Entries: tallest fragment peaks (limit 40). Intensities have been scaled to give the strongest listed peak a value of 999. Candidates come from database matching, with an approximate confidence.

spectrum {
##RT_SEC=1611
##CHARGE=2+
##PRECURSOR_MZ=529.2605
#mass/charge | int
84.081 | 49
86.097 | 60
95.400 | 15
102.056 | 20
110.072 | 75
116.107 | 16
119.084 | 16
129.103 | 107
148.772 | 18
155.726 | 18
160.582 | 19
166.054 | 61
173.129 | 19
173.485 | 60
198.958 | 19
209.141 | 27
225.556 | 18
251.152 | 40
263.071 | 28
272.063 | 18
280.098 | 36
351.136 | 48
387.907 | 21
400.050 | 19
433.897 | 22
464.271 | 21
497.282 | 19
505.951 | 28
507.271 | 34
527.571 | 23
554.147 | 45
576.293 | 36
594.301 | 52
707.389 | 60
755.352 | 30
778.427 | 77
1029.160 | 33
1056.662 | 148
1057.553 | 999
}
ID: HLQQSIANM[Oxidation] (firm, 99%)
Elemental formula: C43H72N14O15S | Error: +4.0 ppm | Share of listed intensity explained: 26% | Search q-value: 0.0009 | Protein's organism: Homo sapiens | Residues the ladder does not order: H1-L2
What each peak is: imm L/I (86.097) | y1-CH4SO+ (102.056) | imm H (110.072) | y1+ (166.054) | b2+ (251.152) | y2-NH3+ (263.071) | y2+ (280.098) | y3+ (351.136) | b4+ (507.271) | b5-H2O+ (576.293) | b5+ (594.301) | b6+ (707.389) | b7+ (778.427)

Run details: The sample originates from Homo sapiens. Recorded for this sample: run type: fraction series; strain: SK-N-MC expressing HLA-A*02:01; material: cells; health: Ewing sarcoma; treatment: untreated; extract: HLA class I peptides (bb7.2 immunoprecipitation); fraction: 5. Undigested sample; no protease applied. Note that the instrument was Orbitrap Fusion.